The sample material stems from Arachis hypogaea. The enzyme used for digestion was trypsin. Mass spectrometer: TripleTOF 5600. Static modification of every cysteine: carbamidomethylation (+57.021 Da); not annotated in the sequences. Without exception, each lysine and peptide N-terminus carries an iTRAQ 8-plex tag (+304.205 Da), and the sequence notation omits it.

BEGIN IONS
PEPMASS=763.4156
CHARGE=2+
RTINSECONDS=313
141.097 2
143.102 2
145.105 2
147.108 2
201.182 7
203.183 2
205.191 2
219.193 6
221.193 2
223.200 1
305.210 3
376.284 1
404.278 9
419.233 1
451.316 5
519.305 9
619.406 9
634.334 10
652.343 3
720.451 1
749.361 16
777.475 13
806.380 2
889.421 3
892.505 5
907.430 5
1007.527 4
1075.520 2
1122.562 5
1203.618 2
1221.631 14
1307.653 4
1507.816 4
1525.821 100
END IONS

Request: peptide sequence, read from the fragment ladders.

Converting the precursor at m/z 763.4156 (2+) to neutral mass gives 1524.817 Da.

y-ion ladder, read starting at the C-terminus, from H2O plus a proton (19.018):
y1 451.316: +432.298 = K(+304.21)
y3 619.406: +168.090 = possibly A + P
y4 720.451: +101.045 = T
y5 777.475: +57.024 = G
y6 892.505: +115.030 = a gap consistent with D
y7 1007.527: +115.022 = D
y8 1122.562: +115.035 = D
Gap from the last y ion to MH+: 403.26 = V with the terminal +304.21

From the N-terminus, the b series, with one proton (1.007) as its origin:
b1 404.278: +403.271 = V with the terminal +304.21
b2 519.305: +115.027 = D
b3 634.334: +115.029 = D
b4 749.361: +115.027 = a gap consistent with D
b5 806.380: +57.019 = G
b6 907.430: +101.050 = T
b8 1075.520: +168.090 = possibly A + P
Gap between the last b ion and the whole peptide (MH+, less water): 432.29 = K(+304.21)

The steps fix VDD<gap 115.027>GT<gap 168.090>K, where a mass stands for residues that they leave open.

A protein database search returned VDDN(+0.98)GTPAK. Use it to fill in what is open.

115.027: N(+0.98), 115.027 by calculation
168.090: PA, 168.090 by calculation
Its calculated mass is 1524.825 Da, and the precursor gives 1524.817.

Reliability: 99%
What each peak is:
451.316,y1
619.406,y3
720.451,y4
777.475,y5
892.505,y6
1007.527,y7
1122.562,y8
404.278,b1
519.305,b2
634.334,b3
749.361,b4
806.380,b5
907.430,b6
1075.520,b8
889.421,b6-H2O
376.284,a1
1525.821,prec
305.210,tag ion